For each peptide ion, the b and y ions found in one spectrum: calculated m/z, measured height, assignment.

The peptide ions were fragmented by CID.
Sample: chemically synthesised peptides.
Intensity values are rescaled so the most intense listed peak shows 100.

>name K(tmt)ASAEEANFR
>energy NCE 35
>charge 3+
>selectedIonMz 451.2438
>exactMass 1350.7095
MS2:
[175.119:11] "y1"
[215.155:1] "b2++"
[258.671:2] "b3++"
[294.189:7] "b4++"
[318.659:8] "y5++"
[322.187:14] "y2"
[358.711:55] "b5++"
[383.180:14] "y6++"
[418.698:25] "y7++"
[423.232:100] "b6++"
[429.302:70] "b2"
[436.230:50] "y3"
[458.750:22] "b7++"
[462.215:7] "y8++"
[507.267:63] "y4"
[515.772:8] "b8++"
[516.334:23] "b3"
[587.371:18] "b4"
[589.306:15] "b9++"
[636.310:48] "y5"
[716.414:6] "b5"
[765.353:17] "y6"
[836.390:1] "y7"
//

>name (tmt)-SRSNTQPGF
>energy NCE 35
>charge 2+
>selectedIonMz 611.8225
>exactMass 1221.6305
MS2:
[223.108:5] "y2"
[317.202:2] "b1"
[320.160:68] "y3"
[337.693:4] "b4++"
[388.217:9] "b5++"
[448.219:3] "y4"
[452.246:94] "b6++"
[453.725:9] "y8++"
[473.303:7] "b2"
[500.772:26] "b7++"
[529.283:69] "b8++"
[549.267:1] "y5"
[560.335:4] "b3"
[674.378:6] "b4"
[775.426:9] "b5"
[903.485:100] "b6"
[906.443:4] "y8"
[1057.559:1] "b8"
//

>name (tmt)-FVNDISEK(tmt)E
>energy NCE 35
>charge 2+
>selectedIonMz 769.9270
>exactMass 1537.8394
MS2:
[377.239:22] "b1"
[476.307:14] "b2"
[505.318:25] "y2"
[590.350:11] "b3"
[634.361:9] "y3"
[696.400:43] "b8++"
[705.377:100] "b4"
[721.393:29] "y4"
[818.461:14] "b5"
[834.477:69] "y5"
[905.493:6] "b6"
[949.504:10] "y6"
[1034.536:16] "b7"
[1063.547:25] "y7"
[1162.615:22] "y8"
//

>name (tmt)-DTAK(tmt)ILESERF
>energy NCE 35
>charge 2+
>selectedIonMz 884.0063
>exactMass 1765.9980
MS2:
[322.187:5] "y2"
[345.197:7] "b1"
[390.698:2] "y6++"
[446.245:1] "b2"
[494.316:3] "b5++"
[517.282:1] "b3"
[538.262:17] "y4"
[550.858:3] "b6++"
[615.379:6] "b7++"
[625.869:2] "y8++"
[658.895:3] "b8++"
[661.388:2] "y9++"
[667.305:4] "y5"
[711.911:100] "y10++"
[723.416:8] "b9++"
[780.389:26] "y6"
[801.467:40] "b10++"
[874.540:23] "b4"
[893.473:4] "y7"
[987.624:5] "b5"
[1100.708:7] "b6"
[1229.751:19] "b7"
[1250.731:3] "y8"
[1316.783:2] "b8"
[1321.768:3] "y9"
[1422.815:7] "y10"
[1445.825:7] "b9"
//

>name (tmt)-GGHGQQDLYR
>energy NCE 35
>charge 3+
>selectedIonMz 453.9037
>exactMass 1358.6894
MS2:
[169.595:5] "y2++"
[175.119:54] "y1"
[226.137:3] "y3++"
[241.140:42] "b3++"
[269.650:19] "b4++"
[283.650:3] "y4++"
[287.192:10] "b1"
[333.680:100] "b5++"
[338.182:24] "y2"
[344.213:34] "b2"
[347.680:15] "y5++"
[397.709:46] "b6++"
[411.709:30] "y6++"
[440.220:32] "y7++"
[451.266:3] "y3"
[481.272:84] "b3"
[508.749:34] "y8++"
[511.764:22] "b8++"
[537.260:18] "y9++"
[538.294:52] "b4"
[566.293:57] "y4"
[593.296:44] "b9++"
[666.352:13] "b5"
[694.352:78] "y5"
[794.411:3] "b6"
[822.410:5] "y6"
[879.432:11] "y7"
//

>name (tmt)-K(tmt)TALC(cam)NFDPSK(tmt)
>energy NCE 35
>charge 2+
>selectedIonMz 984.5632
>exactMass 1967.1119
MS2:
[376.276:7] "y1"
[463.308:1] "y2"
[560.361:69] "y3"
[587.428:3] "b1"
[675.387:2] "y4"
[688.476:2] "b2"
[704.887:7] "b8++"
[759.513:2] "b3"
[796.929:2] "b10++"
[872.597:3] "b4"
[936.499:1] "y6"
[1032.628:1] "b5"
[1096.529:2] "y7"
[1146.671:2] "b6"
[1209.614:3] "y8"
[1280.651:2] "y9"
[1293.739:4] "b7"
[1381.698:2] "y10"
[1408.766:100] "b8"
[1592.851:1] "b10"
//

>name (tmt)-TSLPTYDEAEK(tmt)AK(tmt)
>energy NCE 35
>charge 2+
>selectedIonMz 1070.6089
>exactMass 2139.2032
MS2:
[331.218:10] "b1"
[376.276:13] "y1"
[418.250:41] "b2"
[447.313:12] "y2"
[531.334:65] "b3"
[567.350:22] "y6++"
[628.387:1] "b4"
[706.395:4] "y8++"
[729.434:7] "b5"
[804.571:49] "y3"
[805.445:91] "y10++"
[847.456:22] "b11++"
[861.988:16] "y11++"
[882.975:25] "b12++"
[892.498:20] "b6"
[905.504:26] "y12++"
[933.613:14] "y4"
[1004.650:40] "y5"
[1007.525:100] "b7"
[1133.693:99] "y6"
[1136.567:19] "b8"
[1207.604:6] "b9"
[1248.720:21] "y7"
[1336.647:22] "b10"
[1411.783:9] "y8"
[1512.831:6] "y9"
[1609.884:99] "y10"
[1693.905:6] "b11"
[1722.968:6] "y11"
[1764.942:7] "b12"
[1810.000:7] "y12"
//

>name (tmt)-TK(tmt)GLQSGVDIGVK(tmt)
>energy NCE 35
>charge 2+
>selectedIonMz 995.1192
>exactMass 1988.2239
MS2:
[331.218:1] "b1"
[376.276:23] "y1"
[475.344:7] "y2"
[532.366:24] "y3"
[566.332:2] "y9++"
[615.385:2] "b8++"
[645.450:88] "y4"
[672.898:20] "b9++"
[688.476:8] "b2"
[729.440:4] "b10++"
[745.497:7] "b3"
[757.951:17] "b11++"
[760.477:15] "y5"
[807.485:7] "b12++"
[830.014:7] "y12++"
[858.581:12] "b4"
[859.545:6] "y6"
[916.567:26] "y7"
[1003.599:7] "y8"
[1073.672:8] "b6"
[1130.693:6] "b7"
[1131.657:5] "y9"
[1229.762:12] "b8"
[1244.741:2] "y10"
[1301.763:12] "y11"
[1344.789:100] "b9"
[1457.873:17] "b10"
[1514.894:8] "b11"
[1613.963:17] "b12"
[1659.021:2] "y12"
//